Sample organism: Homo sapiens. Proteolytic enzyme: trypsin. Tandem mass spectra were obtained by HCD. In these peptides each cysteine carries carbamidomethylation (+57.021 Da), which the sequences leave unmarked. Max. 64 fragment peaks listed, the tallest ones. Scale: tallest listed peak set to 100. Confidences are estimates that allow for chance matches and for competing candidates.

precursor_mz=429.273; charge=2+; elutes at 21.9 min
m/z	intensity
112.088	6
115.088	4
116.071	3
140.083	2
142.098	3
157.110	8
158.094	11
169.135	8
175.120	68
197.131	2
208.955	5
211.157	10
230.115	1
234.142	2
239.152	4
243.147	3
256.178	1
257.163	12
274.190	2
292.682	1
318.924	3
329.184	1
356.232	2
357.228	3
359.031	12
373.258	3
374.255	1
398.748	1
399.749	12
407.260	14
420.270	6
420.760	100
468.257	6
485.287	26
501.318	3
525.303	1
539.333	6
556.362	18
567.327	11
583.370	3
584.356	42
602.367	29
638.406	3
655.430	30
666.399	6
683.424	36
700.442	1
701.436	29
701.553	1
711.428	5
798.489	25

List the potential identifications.
RVTQVVR [0.99]

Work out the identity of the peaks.
imm. R-NH3 (112.088), y1-H2O (157.110), y1-NH3 (158.094), y1 (175.120), internal TQ (230.115), b4-H2O²⁺ (234.142), b2-NH3 (239.152), b4²⁺ (243.147), b2 (256.178), y2-NH3 (257.163), y2 (274.190), b5²⁺ (292.682), internal VTQ (329.184), y3-NH3 (356.232), b3 (357.228), y3 (373.258), precursor-H2O²⁺ (420.270), precursor-NH3²⁺ (420.760), b4-NH3 (468.257), b4 (485.287), y4 (501.318), a5 (556.362), b5-NH3 (567.327), b5 (584.356), y5 (602.367), a6 (655.430), b6-NH3 (666.399), b6 (683.424), y6 (701.436)

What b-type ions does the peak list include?
b2, b3, b4, b5 and b6.